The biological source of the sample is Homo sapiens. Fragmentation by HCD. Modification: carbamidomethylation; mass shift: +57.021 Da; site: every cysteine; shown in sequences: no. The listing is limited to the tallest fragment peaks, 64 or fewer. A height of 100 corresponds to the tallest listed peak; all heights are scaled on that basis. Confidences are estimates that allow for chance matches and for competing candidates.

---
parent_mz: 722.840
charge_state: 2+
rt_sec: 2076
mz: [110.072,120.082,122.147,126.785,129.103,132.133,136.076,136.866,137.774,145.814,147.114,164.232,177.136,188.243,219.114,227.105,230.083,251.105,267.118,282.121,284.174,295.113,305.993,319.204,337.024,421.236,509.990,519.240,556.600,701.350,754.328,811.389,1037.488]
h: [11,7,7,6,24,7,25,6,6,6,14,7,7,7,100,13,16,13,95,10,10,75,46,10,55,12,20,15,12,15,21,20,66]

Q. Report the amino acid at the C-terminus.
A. The residue is lysine (K).

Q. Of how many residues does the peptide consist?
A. Residue count: 11.

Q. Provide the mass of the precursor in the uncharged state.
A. Multiplying (m/z − 1.00728) by 2 gives a neutral mass of 1443.665 Da.

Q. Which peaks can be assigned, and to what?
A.
| m/z | ion |
|---|---|
| 147.114 | y1+ |
| 284.174 | y2+ |
| 421.236 | y3+ |
| 811.389 | y6+ |
| 1037.488 | y8+ |
| 295.113 | b2+ |
| 129.103 | y1-H2O+ |
| 267.118 | a2+ |
| 227.105 | int PE |
| 110.072 | immonium H |
| 120.082 | immonium F |
| 136.076 | immonium Y |

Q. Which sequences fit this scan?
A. YMIPENEFHHK
Est. probability: 0.99

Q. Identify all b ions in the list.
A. b2.

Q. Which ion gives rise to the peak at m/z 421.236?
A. The signal at m/z 421.236 is annotated y3+: the last 3 residues (HHK), charge 1+.